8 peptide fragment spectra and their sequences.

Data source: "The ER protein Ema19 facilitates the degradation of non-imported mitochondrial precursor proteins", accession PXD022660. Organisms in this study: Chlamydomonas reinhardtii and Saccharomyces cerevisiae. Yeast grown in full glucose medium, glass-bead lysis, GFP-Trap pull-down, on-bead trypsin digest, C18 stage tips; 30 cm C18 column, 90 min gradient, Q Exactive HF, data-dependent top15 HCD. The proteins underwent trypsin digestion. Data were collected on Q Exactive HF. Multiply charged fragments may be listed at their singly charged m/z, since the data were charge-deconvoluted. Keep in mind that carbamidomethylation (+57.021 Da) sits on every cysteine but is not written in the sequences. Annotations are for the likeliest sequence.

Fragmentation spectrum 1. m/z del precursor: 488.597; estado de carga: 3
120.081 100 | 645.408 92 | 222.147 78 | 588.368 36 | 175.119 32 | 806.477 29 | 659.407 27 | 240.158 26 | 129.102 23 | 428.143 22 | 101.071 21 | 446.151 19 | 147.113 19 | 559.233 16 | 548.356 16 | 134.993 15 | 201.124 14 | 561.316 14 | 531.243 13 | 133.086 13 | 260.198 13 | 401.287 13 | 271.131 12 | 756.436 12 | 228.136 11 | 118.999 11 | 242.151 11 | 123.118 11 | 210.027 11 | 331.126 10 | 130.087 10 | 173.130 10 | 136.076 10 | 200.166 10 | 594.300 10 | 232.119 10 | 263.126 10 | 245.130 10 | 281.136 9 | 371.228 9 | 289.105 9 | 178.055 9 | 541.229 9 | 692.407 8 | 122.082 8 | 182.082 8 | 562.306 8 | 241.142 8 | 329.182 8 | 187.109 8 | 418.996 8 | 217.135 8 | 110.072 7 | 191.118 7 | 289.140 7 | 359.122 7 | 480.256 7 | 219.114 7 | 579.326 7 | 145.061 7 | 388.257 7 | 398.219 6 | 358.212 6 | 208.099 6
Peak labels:
ion	m/z
y1 +K	147.113
y2 +L	260.198
y3 +Q	388.257
y5 +TV	588.368
y6 +A	659.407
y7 +F	806.477
b2 +SG	145.061
b4 +AD	331.126
b5 +D	446.151
b6 +I	559.233
y1-H2O	129.102
y1-NH3	130.087
y3-NH3	371.228
b5-H2O	428.143
b6-H2O	541.229
a6	531.243
int TVQ	329.182
int GADD	359.122
Imm-Q	101.071
Imm-F	120.081
Likeliest peptide: SGADDIVFATVQLK
How sure: 0.99
Residues the ladder does not order: S1-G2, A3-D4, T10-V11

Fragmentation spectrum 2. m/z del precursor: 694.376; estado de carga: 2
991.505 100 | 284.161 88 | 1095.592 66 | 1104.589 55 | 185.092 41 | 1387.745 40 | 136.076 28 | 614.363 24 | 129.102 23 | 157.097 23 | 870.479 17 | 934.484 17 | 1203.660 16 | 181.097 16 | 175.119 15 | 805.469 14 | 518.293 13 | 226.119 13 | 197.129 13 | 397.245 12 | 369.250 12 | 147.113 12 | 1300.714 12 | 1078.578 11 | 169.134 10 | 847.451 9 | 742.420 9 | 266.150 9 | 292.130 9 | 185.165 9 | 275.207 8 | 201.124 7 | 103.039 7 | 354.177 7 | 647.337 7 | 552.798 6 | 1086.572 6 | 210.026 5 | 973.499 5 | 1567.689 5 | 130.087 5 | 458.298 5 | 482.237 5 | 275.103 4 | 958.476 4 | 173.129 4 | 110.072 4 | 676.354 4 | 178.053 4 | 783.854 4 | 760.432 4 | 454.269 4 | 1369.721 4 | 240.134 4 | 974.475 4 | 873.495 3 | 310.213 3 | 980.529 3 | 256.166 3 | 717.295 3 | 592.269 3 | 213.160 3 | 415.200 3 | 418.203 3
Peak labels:
ion	m/z
y1 +K	147.113
y2 +K	275.207
y4 +NE	518.293
y5 +E	647.337
y7 +SL	847.451
y8 +S	934.484
y9 +G	991.505
y10 +I	1104.589
y10 2+	552.798
y11 +V	1203.660
y12 +P	1300.714
b2 +SP	185.092
b3 +V	284.161
b4 +I	397.245
b5 +G	454.269
y1-H2O	129.102
y1-NH3	130.087
y9-H2O	973.499
y9-NH3	974.475
y10-H2O	1086.572
b3-H2O	266.150
a2	157.097
a3	256.166
a4	369.250
parent	1387.745
int PV-CO	169.134
int SL-CO	173.129
int VI-CO	185.165
int PV	197.129
int SL	201.124
int VI	213.160
int PVI	310.213
Likeliest peptide: SPVIGSSLENEKK
How sure: 0.99
Residues the ladder does not order: S7-L8, N10-E11

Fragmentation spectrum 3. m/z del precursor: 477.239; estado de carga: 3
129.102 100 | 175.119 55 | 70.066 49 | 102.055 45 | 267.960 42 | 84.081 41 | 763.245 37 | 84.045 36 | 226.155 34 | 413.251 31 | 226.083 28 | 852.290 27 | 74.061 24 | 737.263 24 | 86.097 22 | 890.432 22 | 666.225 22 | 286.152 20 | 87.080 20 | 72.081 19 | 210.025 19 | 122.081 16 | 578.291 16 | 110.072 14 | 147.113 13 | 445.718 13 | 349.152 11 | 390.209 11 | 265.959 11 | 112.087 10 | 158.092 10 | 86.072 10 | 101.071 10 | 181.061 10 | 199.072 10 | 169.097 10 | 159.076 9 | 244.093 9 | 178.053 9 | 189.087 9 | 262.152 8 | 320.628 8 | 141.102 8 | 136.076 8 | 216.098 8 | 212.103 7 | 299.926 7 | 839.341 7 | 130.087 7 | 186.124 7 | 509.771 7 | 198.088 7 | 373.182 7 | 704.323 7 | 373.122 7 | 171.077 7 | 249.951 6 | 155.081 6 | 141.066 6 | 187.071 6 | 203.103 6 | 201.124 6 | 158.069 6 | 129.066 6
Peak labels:
ion	m/z
y1 +R	175.119
y2 +S	262.152
y3 +Q	390.209
y5 +TS	578.291
y8 +PNT	890.432
y8 2+	445.718
y9 2+ +K	509.771
b2 +EN	244.093
y1-NH3	158.092
y3-NH3	373.182
b2-H2O	226.083
a1	102.055
a2	216.098
Imm-P	70.066
Imm-T	74.061
Imm-E-H2O	84.045
Imm-K-NH3	84.081
Imm-Q	101.071
Imm-R-NH3	112.087
Likeliest peptide: ENAPKPNTTSQSR
How sure: 0.99
Residues the ladder does not order: E1-N2, A3-P4, P6-T8, T9-S10

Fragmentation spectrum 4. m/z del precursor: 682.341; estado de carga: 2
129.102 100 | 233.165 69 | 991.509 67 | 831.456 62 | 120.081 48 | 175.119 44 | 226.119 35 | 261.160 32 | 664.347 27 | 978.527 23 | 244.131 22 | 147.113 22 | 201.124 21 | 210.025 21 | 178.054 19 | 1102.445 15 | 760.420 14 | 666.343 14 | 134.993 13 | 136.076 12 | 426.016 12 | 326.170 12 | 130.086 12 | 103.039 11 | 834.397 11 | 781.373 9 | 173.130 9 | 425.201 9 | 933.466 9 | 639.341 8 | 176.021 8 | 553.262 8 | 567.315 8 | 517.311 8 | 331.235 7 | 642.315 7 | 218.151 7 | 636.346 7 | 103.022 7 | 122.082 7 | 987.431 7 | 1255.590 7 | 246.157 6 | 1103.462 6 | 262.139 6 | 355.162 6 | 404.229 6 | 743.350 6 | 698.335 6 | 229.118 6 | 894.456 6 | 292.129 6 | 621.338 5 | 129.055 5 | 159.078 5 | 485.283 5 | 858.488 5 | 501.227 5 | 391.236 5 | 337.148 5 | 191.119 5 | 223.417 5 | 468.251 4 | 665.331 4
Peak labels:
ion	m/z
y1 +K	147.113
y2 +D	262.139
y3 +Y	425.201
y4 +Q	553.262
y5 +I	666.343
y6 +D	781.373
y7 +I	894.456
y8 +P	991.509
b6	698.335
y1-H2O	129.102
y1-NH3	130.086
y2-H2O	244.131
b3-H2O	355.162
int PID	326.170
int PIDIQ	567.315
Imm-Y	136.076
Likeliest peptide: [Acetyl]-SDKPIDIQYDK
How sure: 0.98
Residues the ladder does not order: S1-K3

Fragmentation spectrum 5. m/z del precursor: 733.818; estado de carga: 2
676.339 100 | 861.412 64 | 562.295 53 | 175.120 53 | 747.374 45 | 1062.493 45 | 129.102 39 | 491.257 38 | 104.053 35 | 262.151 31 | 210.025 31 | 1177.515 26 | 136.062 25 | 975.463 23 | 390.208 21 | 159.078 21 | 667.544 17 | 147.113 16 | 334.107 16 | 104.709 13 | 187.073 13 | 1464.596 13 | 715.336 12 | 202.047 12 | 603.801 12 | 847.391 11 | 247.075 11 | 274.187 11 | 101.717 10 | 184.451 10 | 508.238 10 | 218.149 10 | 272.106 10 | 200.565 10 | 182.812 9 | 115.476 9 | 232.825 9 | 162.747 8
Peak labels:
ion	m/z
y1 +R	175.120
y2 +S	262.151
y3 +Q	390.208
y4 +T	491.257
y5 +A	562.295
y6 +N	676.339
y7 +A	747.374
y8 +N	861.412
y9 +N	975.463
y10 +S	1062.493
y11 +D	1177.515
b2 +AS	159.078
b3-H2O	272.106
int MD	247.075
int SMD	334.107
Imm-M	104.053
Likeliest peptide: ASMDSNNANATQSR
How sure: 0.99
Residues the ladder does not order: A1-S2

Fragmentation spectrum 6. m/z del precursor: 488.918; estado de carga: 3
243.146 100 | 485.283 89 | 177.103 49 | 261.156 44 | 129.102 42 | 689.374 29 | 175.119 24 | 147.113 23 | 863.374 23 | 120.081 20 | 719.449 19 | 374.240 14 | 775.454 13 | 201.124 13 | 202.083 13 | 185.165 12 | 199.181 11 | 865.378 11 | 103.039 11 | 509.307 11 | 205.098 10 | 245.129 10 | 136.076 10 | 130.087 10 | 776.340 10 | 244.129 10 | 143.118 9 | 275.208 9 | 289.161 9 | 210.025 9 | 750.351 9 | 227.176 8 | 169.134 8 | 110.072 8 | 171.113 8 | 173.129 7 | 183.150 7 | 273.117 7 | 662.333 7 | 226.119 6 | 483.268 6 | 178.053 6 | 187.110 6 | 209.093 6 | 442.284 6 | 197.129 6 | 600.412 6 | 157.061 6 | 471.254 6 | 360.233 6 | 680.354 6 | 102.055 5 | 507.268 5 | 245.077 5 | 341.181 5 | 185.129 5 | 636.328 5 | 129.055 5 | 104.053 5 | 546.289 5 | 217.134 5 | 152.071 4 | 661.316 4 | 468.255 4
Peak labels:
ion	m/z
y1 +K	147.113
y2 +K	275.208
y4 +AY	509.307
y6 +PI	719.449
y6 2+	360.233
b2 +SN	202.083
b3 +A	273.117
y1-H2O	129.102
y1-NH3	130.087
y12-H2O 2+	680.354
a3	245.129
Imm-E	102.055
Imm-Y	136.076
Likeliest peptide: SNAQDETPIAYKK
How sure: 0.90
Residues the ladder does not order: S1-N2, Q4-T7, P8-I9, A10-Y11

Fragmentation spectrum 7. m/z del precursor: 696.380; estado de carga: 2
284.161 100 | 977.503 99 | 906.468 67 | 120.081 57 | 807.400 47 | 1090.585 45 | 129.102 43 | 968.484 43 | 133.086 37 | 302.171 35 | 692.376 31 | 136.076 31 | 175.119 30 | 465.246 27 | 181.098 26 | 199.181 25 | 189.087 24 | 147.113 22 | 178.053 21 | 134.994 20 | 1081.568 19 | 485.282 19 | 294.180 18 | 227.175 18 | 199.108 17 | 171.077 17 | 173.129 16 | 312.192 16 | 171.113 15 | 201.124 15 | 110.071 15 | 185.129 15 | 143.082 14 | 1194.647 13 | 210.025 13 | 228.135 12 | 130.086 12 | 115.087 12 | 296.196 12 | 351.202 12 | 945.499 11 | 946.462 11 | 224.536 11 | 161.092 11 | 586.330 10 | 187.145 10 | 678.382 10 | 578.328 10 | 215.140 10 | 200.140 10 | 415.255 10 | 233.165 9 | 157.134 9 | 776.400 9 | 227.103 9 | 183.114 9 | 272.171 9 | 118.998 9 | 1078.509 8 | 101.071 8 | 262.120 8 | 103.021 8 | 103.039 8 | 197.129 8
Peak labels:
ion	m/z
y1 +K	147.113
y2 +F	294.180
y3 +G	351.202
y4 +N	465.246
y5 +L	578.328
y6 +N	692.376
y7 +D	807.400
y8 +V	906.468
y9 +A	977.503
y10 +L	1090.585
b2 +ST	189.087
b3 +I	302.171
b4 +L	415.255
y1-H2O	129.102
y1-NH3	130.086
b2-H2O	171.077
b3-H2O	284.161
a2	161.092
int LA-CO	157.134
int AV	171.113
int LA	185.129
int TI-CO	187.145
int TI-H2O	197.129
int IL-CO	199.181
int NL-CO	200.140
int TI	215.140
int IL	227.175
int NL	228.135
Imm-F	120.081
Likeliest peptide: STILAVDNLNGFK
How sure: 0.99
Residues the ladder does not order: S1-T2

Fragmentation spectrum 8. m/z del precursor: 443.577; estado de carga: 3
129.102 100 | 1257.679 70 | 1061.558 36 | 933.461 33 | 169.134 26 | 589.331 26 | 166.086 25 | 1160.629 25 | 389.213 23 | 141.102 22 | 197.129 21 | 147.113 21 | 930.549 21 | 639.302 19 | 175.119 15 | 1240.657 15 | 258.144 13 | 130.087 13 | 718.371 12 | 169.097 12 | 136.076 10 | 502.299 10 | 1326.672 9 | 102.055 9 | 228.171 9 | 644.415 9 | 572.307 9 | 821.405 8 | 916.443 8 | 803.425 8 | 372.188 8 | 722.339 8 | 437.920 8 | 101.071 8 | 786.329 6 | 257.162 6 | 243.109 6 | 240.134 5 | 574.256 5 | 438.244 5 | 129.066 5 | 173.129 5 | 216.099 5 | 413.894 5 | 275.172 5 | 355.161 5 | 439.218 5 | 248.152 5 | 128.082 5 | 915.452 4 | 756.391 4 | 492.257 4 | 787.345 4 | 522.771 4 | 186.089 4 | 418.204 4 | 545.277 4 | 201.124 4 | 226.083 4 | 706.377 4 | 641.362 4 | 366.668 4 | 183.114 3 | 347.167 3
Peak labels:
ion	m/z
y1 +K	147.113
y2 +Q	275.172
y3 +N	389.213
y4 +I	502.299
y5 +S	589.331
y6 +E	718.371
y8 +SQ	933.461
y9 +K	1061.558
y10 +V	1160.629
y11 +P	1257.679
b2 +AP	169.097
y1-H2O	129.102
y1-NH3	130.087
y2-H2O	257.162
y2-NH3	258.144
y3-NH3	372.188
y5-NH3	572.307
y8-H2O	915.452
y8-NH3	916.443
y9-NH3 2+	522.771
y11-NH3	1240.657
a2	141.102
int PV-CO	169.134
int SI-CO	173.129
int SI-H2O	183.114
int PV	197.129
int SI	201.124
int SQ	216.099
int VK	228.171
int NQ	243.109
Imm-Q	101.071
Imm-E	102.055
Likeliest peptide: APVKSQESINQK
How sure: 0.99
Residues the ladder does not order: S5-Q6